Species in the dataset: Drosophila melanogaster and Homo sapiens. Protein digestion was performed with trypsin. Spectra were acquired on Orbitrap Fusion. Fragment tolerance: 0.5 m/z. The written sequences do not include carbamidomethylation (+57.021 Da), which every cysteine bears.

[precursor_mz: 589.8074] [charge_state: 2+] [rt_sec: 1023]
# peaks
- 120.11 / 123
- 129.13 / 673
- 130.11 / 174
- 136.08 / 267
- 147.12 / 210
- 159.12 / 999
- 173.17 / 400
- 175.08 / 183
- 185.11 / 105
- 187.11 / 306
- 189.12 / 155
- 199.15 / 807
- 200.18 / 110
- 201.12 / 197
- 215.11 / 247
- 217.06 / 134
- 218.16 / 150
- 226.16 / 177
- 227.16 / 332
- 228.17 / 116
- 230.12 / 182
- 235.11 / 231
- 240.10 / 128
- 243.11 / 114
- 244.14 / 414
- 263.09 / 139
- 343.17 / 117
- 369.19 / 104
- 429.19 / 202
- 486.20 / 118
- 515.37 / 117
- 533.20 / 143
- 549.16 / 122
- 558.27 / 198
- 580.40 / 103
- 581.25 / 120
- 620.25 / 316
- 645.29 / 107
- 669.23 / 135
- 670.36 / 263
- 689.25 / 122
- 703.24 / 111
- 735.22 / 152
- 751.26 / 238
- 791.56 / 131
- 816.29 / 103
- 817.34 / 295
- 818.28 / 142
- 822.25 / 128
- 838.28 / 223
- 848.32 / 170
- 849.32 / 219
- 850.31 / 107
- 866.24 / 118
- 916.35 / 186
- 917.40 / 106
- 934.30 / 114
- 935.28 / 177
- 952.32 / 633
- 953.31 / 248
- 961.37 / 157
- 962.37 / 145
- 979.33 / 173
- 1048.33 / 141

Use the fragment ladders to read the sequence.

The precursor is at m/z 589.8074, its charge is 2+, and its neutral mass is 1177.600 Da.

Reading the y ions from the C-terminus, with water plus a proton (19.018) as the start:
y1 147.12: +128.10 = K/Q
y2 218.16: +71.04 = A
y? 533.20: +315.04 = possibly E + W (order not shown)
y? 620.25: +87.05 = S
y? 751.26: +131.01 = M
y? 838.28: +87.02 = S
y? 952.32: +114.04 = N
Final y -> MH+: 226.29 = possibly E + P, or L/I + L/I (order not shown)

b series read N-terminus first; origin at a proton (1.007):
b2 227.16: +226.15 = possibly E + P, or L/I + L/I (order not shown)
b? 961.37: +734.21 = a gap, not read here
The gap from the last b ion to the whole peptide (MH+, less water) is 199.23, which corresponds to possibly A + K/Q (order not shown)

From these steps alone: <gap 226.15>NSMS<gap 315.04>A(K/Q).

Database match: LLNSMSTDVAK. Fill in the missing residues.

LL accounts for the 226.15 gap (calc. 226.168).
TDV accounts for the 315.04 gap (calc. 315.143).
Total: 1177.601 Da calculated, 1177.600 Da from the precursor.

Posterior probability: 0.99
Labelled peaks:
y1-H2O	129.13
y1	147.12
a2	199.15
y2	218.16
b2	227.16
y5	533.20
y6	620.25
y7	751.26
y8	838.28
y9	952.32
y9 13C	953.31
b9	961.37